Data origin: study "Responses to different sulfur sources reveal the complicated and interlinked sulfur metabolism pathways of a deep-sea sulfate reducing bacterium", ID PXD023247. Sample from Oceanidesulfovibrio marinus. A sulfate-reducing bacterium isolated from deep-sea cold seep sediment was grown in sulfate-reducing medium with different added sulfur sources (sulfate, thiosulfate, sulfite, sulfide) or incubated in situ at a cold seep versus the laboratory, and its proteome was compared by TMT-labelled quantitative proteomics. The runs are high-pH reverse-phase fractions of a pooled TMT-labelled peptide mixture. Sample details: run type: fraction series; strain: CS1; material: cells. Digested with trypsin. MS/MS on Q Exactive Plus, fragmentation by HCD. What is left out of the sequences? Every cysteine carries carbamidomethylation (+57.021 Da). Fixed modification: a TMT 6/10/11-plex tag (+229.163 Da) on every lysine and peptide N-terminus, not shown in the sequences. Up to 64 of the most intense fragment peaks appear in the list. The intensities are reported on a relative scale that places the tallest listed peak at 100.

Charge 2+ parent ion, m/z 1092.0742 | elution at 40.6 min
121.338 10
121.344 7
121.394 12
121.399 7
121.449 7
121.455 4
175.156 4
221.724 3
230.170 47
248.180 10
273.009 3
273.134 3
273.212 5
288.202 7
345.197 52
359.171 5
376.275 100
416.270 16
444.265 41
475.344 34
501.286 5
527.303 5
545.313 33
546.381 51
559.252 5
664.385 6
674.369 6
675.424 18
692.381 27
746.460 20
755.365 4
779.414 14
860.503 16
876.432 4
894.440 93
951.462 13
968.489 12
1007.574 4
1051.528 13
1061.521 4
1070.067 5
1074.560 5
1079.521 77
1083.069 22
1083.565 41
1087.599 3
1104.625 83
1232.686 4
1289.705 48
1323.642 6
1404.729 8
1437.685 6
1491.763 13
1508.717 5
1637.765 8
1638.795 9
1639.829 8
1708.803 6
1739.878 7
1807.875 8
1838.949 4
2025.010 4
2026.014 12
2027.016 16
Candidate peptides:
1. DVTFSDGQPFNAEAVK: 99%
PTMs: only the fixed ones
Calculated monoisotopic mass: 2182.1312 Da
Matched intensity: 86%
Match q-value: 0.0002
From protein: Nickel ABC transporter, nickel/metallophore periplasmic binding protein (nikA, A0ABX6NJP1)
Position in protein: 100-115
Taxon: Oceanidesulfovibrio marinus
Measured neutral mass: 2182.134 Da
Order taken from the database: none
Fragment assignments:
121.338 10 unknown
121.344 7 unknown
121.394 12 unknown
121.399 7 unknown
121.449 7 unknown
121.455 4 unknown
175.156 4 unknown
221.724 3 unknown
230.170 47 tag ion
248.180 10 unknown
273.009 3 unknown
273.134 3 unknown
273.212 5 unknown
288.202 7 unknown
345.197 52 b1
359.171 5 internal PFN
376.275 100 y1
416.270 16 a2
444.265 41 b2
475.344 34 y2
501.286 5 unknown
527.303 5 b3-H2O
545.313 33 b3
546.381 51 y3
559.252 5 internal PFNAE
664.385 6 a4
674.369 6 b4-H2O
675.424 18 y4
692.381 27 b4
746.460 20 y5
755.365 4 unknown
779.414 14 b5
860.503 16 y6
876.432 4 b6-H2O
894.440 93 b6
951.462 13 b7
968.489 12 unknown
1007.574 4 y7
1051.528 13 a8
1061.521 4 unknown
1070.067 5 unknown
1074.560 5 unknown
1079.521 77 b8
1083.069 22 prec-H2O++
1083.565 41 prec-NH3++
1087.599 3 y8-NH3
1104.625 83 y8
1232.686 4 y9
1289.705 48 y10
1323.642 6 b10
1404.729 8 y11
1437.685 6 b11
1491.763 13 y12
1508.717 5 b12
1637.765 8 b13
1638.795 9 unknown
1639.829 8 unknown
1708.803 6 b14
1739.878 7 y14
1807.875 8 b15
1838.949 4 y15
2025.010 4 unknown
2026.014 12 unknown
2027.016 16 unknown